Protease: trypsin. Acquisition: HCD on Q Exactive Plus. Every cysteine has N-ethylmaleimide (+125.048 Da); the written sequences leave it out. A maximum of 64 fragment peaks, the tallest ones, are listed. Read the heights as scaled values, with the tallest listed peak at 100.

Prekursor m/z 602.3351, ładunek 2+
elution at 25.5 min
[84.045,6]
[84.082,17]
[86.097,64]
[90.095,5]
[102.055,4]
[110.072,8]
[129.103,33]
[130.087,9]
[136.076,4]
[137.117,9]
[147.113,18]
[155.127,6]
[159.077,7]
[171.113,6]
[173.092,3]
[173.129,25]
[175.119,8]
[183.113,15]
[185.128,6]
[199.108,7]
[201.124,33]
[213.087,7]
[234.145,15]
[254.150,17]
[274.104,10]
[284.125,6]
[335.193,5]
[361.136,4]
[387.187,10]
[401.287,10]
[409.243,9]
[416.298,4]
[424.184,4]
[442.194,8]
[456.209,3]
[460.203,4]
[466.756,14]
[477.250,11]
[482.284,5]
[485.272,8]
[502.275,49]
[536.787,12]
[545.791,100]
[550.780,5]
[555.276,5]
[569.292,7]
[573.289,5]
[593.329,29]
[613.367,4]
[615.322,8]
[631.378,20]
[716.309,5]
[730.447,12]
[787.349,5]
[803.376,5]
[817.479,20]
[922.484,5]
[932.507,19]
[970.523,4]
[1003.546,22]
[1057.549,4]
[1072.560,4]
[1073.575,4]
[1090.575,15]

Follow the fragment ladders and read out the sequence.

The precursor, m/z 602.3351 with charge state 2+, has neutral mass 1202.656 Da.

y series (read from the C-terminus; start 19.018, water plus a proton):
y1 147.113: +128.095 = K
y2 234.145: +87.032 = S
y3 335.193: +101.048 = T
y 631.378: +296.185 = a gap, left open
y 730.447: +99.069 = V
y 817.479: +87.032 = S
y 932.507: +115.028 = D
y 1003.546: +71.039 = A
y 1090.575: +87.029 = S
From the last y ion up to MH+: 113.09 = L/I

Reading the b ions from the N-terminus, with a proton (1.007) as the start:
b2 201.124: +200.117 = a gap that could be L/I + S, or T + V
b 387.187: +186.063 = a gap that could be W, or A + D, or E + G
b 573.289: +186.102 = a gap that could be S + V
b 970.523: +397.234 = a gap, left open
b 1057.549: +87.026 = S
Step from the last b ion to MH+ less water: 128.10 = K

Sequence with mass gaps: LSADSV[296.185 Da]TSK. L = Leu or Ile.

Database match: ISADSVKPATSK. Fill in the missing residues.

KPA weighs 296.185, for the gap of 296.185.
The whole peptide comes to 1202.651 Da, against 1202.656 measured.

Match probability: 99%
Peaks accounted for: 147.113 y(1) | 234.145 y(2) | 335.193 y(3) | 631.378 y(6) | 730.447 y(7) | 817.479 y(8) | 409.243 y(8)++ | 932.507 y(9) | 466.756 y(9)++ | 1003.546 y(10) | 502.275 y(10)++ | 1090.575 y(11) | 545.791 y(11)++ | 201.124 b(2) | 387.187 b(4) | 573.289 b(6) | 970.523 b(10) | 1057.549 b(11) | 129.103 y(1)-H2O | 130.087 y(1)-NH3 | 485.272 y(5)-H2O | 613.367 y(6)-H2O | 1072.560 y(11)-H2O | 536.787 y(11)-H2O++ | 183.113 b(2)-H2O | 254.150 b(3)-H2O | 456.209 b(5)-H2O | 555.276 b(6)-H2O | 477.250 b(10)-NH3++ | 173.129 a(2) | 593.329 p-H2O++ | 159.077 internal SA | 173.092 internal AT | 274.104 internal SAD | 361.136 internal SADS | 84.082 imm K-NH3 | 86.097 imm L/I